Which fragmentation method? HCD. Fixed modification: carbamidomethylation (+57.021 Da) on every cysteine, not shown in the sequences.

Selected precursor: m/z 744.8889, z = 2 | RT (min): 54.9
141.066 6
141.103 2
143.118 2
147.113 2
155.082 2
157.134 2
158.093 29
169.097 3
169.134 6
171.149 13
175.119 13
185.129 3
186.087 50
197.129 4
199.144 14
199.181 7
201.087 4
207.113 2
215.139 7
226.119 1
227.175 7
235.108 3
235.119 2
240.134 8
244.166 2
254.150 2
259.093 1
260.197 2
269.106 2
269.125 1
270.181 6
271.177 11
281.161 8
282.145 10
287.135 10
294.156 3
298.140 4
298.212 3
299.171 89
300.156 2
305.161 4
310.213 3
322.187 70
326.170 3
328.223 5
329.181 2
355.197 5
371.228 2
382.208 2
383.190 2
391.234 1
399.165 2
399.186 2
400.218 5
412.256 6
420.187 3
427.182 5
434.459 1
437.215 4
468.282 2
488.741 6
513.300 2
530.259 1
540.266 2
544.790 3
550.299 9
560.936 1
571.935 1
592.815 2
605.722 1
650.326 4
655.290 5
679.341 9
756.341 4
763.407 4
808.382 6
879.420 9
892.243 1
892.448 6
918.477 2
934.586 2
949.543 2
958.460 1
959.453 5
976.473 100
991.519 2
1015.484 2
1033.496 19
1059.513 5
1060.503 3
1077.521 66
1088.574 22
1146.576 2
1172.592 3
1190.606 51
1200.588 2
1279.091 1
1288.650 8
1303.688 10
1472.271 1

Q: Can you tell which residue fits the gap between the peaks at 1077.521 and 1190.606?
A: The match is leucine or isoleucine (L/I): gap 113.085, residue mass 113.084.

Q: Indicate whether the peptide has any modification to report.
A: The answer is no.

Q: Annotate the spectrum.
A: y1 +R 175.119, y2 +F 322.187, y3 +D 437.215, y4 +L 550.299, y5 +E 679.341, y6 +E 808.382, y7 +A 879.420, y8 +P 976.473, y8^2 488.741, y9 +T 1077.521, y10 +I 1190.606, y11 +L 1303.688, b2 +NA 186.087, b3 +L 299.171, b4 +I 412.256, b5 +T 513.300, y2-NH3 305.161, y3-NH3 420.187, y8-H2O 958.460, y8-NH3 959.453, y9-H2O 1059.513, y9-NH3 1060.503, y9-H2O^2 530.259, y10-H2O 1172.592, b3-H2O 281.161, b3-NH3 282.145, a2 158.093, a3 271.177, int PA-CO 141.103, int AL-CO 157.134, int PA 169.097, int AL 185.129, int IT-H2O 197.129, int LI-CO 199.181, int AE 201.087, int IT 215.139, int LI 227.175, int EE 259.093, int PAE 298.140, int ALI 298.212, int LIT-H2O 310.213, int LIT 328.223, int TPAE 399.186, int PAEE 427.182, int PAEEL 540.266, int PAEELD 655.290

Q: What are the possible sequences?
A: NALITPAEELDFR
Match probability: 99%
Runners-up: none

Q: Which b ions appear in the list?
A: b2, b3, b4 and b5.

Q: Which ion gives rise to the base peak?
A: m/z 976.473: y8, the last 8 residues (PAEELDFR), charge 1+.

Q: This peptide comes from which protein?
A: Protein diaphanous homolog 1 (DIAPH1, O60610), residues 319 to 331.

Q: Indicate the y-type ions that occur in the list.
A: y1, y2, y3, y4, y5, y6, y7, y8, y9, y10 and y11.